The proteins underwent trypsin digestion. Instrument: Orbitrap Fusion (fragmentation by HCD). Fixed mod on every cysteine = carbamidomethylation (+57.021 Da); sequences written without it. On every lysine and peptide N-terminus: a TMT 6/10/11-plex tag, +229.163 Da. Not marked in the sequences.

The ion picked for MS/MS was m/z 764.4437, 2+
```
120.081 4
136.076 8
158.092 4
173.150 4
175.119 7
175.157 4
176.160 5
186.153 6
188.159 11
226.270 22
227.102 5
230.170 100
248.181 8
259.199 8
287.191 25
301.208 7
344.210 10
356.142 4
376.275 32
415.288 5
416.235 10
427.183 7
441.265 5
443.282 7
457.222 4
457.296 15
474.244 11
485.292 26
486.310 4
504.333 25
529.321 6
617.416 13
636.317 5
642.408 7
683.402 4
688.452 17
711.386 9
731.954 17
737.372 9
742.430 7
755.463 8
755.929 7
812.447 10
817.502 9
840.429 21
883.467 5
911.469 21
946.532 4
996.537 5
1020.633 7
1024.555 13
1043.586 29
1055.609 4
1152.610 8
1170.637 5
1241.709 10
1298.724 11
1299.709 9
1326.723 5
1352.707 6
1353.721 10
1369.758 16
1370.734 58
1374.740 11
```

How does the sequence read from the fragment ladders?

The 2+ precursor ion, m/z 764.4437, has neutral mass 1526.873 Da.

y series, read from the C-terminus, beginning at water plus a proton (19.018):
y1 376.275: +357.257 = K(+229.16)
y2 504.333: +128.058 = Q
y3 617.416: +113.083 = L/I
y4 688.452: +71.036 = A
y5 817.502: +129.050 = E
y6 946.532: +129.030 = E
y7 1043.586: +97.054 = P
From: last y ion; to: whole peptide (MH+); difference: 484.29 = a gap that this step does not resolve

b-ion ladder, read starting at the N-terminus, from a single proton (1.007):
b1 287.191: +286.184 = G with the terminal +229.16
b3 485.292: +198.101 = a gap consistent with P + T
b5 711.386: +226.094 = a gap consistent with E + P
b6 840.429: +129.043 = E
b7 911.469: +71.040 = A
b8 1024.555: +113.086 = L/I
b9 1152.610: +128.055 = Q
Interval from the last b ion to the full peptide (MH+ less H2O): 357.26 = K(+229.16)

Result: G(198.101 Da)PEEALQK, incomplete where a mass is shown. I and L are not distinguished.

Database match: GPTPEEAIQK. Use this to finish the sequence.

Gap 198.101 -> PT (198.100)
Calculated mass 1526.871 Da; observed 1526.873 Da.

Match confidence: very strong
Fragment ions: 376.28 (y1); 504.33 (y2); 617.42 (y3); 688.45 (y4); 817.50 (y5); 946.53 (y6); 1043.59 (y7); 1241.71 (y9); 287.19 (b1); 485.29 (b3); 711.39 (b5); 840.43 (b6); 911.47 (b7); 1024.56 (b8); 1152.61 (b9); 259.20 (a1); 457.30 (a3); 883.47 (a7); 755.93 (precursor-NH3 2+); 356.14 (internal PEE); 427.18 (internal PEEA); 230.17 (intact tag)